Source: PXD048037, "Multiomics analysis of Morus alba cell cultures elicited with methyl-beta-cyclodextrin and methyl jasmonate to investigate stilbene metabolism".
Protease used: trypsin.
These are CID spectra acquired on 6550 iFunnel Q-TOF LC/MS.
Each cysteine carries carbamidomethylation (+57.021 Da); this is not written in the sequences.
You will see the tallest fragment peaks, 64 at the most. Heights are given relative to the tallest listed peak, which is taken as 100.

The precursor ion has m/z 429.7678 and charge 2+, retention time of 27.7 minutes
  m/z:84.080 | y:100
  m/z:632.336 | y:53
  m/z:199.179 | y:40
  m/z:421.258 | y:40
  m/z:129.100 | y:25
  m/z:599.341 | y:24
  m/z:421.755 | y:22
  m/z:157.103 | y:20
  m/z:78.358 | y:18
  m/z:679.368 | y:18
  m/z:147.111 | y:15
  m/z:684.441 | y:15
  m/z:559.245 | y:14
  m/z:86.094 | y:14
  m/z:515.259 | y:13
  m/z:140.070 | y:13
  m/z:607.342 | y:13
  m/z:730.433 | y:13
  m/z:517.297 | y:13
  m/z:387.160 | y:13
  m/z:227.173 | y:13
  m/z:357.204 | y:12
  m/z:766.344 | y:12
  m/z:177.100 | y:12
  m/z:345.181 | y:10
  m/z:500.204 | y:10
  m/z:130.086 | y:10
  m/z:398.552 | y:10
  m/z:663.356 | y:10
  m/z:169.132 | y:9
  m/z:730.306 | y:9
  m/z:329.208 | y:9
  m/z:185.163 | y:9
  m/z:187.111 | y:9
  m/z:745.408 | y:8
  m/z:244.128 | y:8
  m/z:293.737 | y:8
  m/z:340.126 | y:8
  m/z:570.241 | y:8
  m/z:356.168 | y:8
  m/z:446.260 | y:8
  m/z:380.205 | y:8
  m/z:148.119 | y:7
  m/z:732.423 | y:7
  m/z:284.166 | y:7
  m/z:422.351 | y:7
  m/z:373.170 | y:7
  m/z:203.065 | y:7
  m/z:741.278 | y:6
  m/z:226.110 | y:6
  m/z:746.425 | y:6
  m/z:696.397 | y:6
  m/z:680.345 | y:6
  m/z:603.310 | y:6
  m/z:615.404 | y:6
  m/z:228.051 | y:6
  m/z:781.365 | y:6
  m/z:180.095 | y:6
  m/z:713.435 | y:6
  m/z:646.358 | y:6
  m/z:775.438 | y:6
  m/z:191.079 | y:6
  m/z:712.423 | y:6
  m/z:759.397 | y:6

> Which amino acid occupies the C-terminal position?
It is lysine (K).

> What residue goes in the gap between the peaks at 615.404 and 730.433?
A residue mass of 115.027, that of aspartate (D), matches the observed gap of 115.029.

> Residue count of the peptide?
A total of 7 residues.

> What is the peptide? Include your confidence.
KDEILLK
How sure: very high

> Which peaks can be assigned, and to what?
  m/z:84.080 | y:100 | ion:immonium K-17
  m/z:632.336 | y:53 | ion:unassigned
  m/z:199.179 | y:40 | ion:unassigned
  m/z:421.258 | y:40 | ion:precursor-17^2
  m/z:129.100 | y:25 | ion:y1-18
  m/z:599.341 | y:24 | ion:b5
  m/z:421.755 | y:22 | ion:unassigned
  m/z:157.103 | y:20 | ion:unassigned
  m/z:78.358 | y:18 | ion:unassigned
  m/z:679.368 | y:18 | ion:unassigned
  m/z:147.111 | y:15 | ion:y1
  m/z:684.441 | y:15 | ion:unassigned
  m/z:559.245 | y:14 | ion:unassigned
  m/z:86.094 | y:14 | ion:unassigned
  m/z:515.259 | y:13 | ion:unassigned
  m/z:140.070 | y:13 | ion:unassigned
  m/z:607.342 | y:13 | ion:unassigned
  m/z:730.433 | y:13 | ion:y6
  m/z:517.297 | y:13 | ion:unassigned
  m/z:387.160 | y:13 | ion:unassigned
  m/z:227.173 | y:13 | ion:unassigned
  m/z:357.204 | y:12 | ion:y6-17^2
  m/z:766.344 | y:12 | ion:unassigned
  m/z:177.100 | y:12 | ion:unassigned
  m/z:345.181 | y:10 | ion:unassigned
  m/z:500.204 | y:10 | ion:unassigned
  m/z:130.086 | y:10 | ion:y1-17
  m/z:398.552 | y:10 | ion:unassigned
  m/z:663.356 | y:10 | ion:unassigned
  m/z:169.132 | y:9 | ion:unassigned
  m/z:730.306 | y:9 | ion:unassigned
  m/z:329.208 | y:9 | ion:unassigned
  m/z:185.163 | y:9 | ion:unassigned
  m/z:187.111 | y:9 | ion:unassigned
  m/z:745.408 | y:8 | ion:unassigned
  m/z:244.128 | y:8 | ion:b2
  m/z:293.737 | y:8 | ion:unassigned
  m/z:340.126 | y:8 | ion:unassigned
  m/z:570.241 | y:8 | ion:unassigned
  m/z:356.168 | y:8 | ion:unassigned
  m/z:446.260 | y:8 | ion:unassigned
  m/z:380.205 | y:8 | ion:unassigned
  m/z:148.119 | y:7 | ion:unassigned
  m/z:732.423 | y:7 | ion:unassigned
  m/z:284.166 | y:7 | ion:unassigned
  m/z:422.351 | y:7 | ion:unassigned
  m/z:373.170 | y:7 | ion:b3
  m/z:203.065 | y:7 | ion:unassigned
  m/z:741.278 | y:6 | ion:unassigned
  m/z:226.110 | y:6 | ion:unassigned
  m/z:746.425 | y:6 | ion:unassigned
  m/z:696.397 | y:6 | ion:unassigned
  m/z:680.345 | y:6 | ion:unassigned
  m/z:603.310 | y:6 | ion:unassigned
  m/z:615.404 | y:6 | ion:y5
  m/z:228.051 | y:6 | ion:unassigned
  m/z:781.365 | y:6 | ion:unassigned
  m/z:180.095 | y:6 | ion:unassigned
  m/z:713.435 | y:6 | ion:unassigned
  m/z:646.358 | y:6 | ion:unassigned
  m/z:775.438 | y:6 | ion:unassigned
  m/z:191.079 | y:6 | ion:unassigned
  m/z:712.423 | y:6 | ion:b6
  m/z:759.397 | y:6 | ion:unassigned

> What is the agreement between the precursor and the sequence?
Referenced to the computed m/z of 429.7684, the error is -1.4 ppm.

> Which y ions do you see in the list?
y1, y5 and y6.

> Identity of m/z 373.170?
m/z 373.170 is identified as b3, representing the first 3 residues (KDE), charge 1+.